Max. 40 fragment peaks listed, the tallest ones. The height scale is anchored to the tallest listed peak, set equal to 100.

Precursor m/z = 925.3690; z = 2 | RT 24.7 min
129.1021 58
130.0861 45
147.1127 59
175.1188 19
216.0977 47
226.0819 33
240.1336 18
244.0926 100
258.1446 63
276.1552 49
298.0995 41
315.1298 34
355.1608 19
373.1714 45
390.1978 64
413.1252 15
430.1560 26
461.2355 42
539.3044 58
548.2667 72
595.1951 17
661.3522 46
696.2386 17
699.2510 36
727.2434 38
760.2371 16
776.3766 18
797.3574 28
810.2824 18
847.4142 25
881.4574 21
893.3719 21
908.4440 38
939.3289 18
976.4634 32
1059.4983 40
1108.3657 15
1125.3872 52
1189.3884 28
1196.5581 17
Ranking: {"NEADC(cam)HM(ox)EADISANEK": "99%"}
Modifications: carbamidomethylation on C5 and oxidation on M7; Molecular formula: C71H112N22O32S2; Cleavages seen: 13 of 15; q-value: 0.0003; Source protein: Pathogen-specific surface antigen, putative (TDE_1511, Q73MJ7); Position in protein: 89-104; Organism: Treponema denticola; Observed mass: 1848.723 Da; Residues whose order the peaks leave open: N1-E2, C5-H6
Explained peaks: y1 (147.1127), y2 (276.1552), y3 (390.1978), y4 (461.2355), y5 (548.2667), y6 (661.3522), y7 (776.3766), y8 (847.4142), y9 (976.4634), b2 (244.0926), b3 (315.1298), b4 (430.1560), b6 (727.2434), b10 (1189.3884), b10++ (595.1951), y1-H2O (129.1021), y1-NH3 (130.0861), y2-H2O (258.1446), y3-NH3 (373.1714), y10-CH4SO (1059.4983), y11-CH4SO (1196.5581), b2-H2O (226.0819), b3-NH3 (298.0995), b4-NH3 (413.1252), b7-CH4SO (810.2824), b8-CH4SO (939.3289), b10-CH4SO (1125.3872), a2 (216.0977), a6 (699.2510), parent-CH4SO++ (893.3719)

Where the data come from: The origin of the sample is Treponema denticola ATCC 35405. Sample conditions: strain: ATCC 35405. The digestion used trypsin. Data were collected with HCD fragmentation on Q Exactive.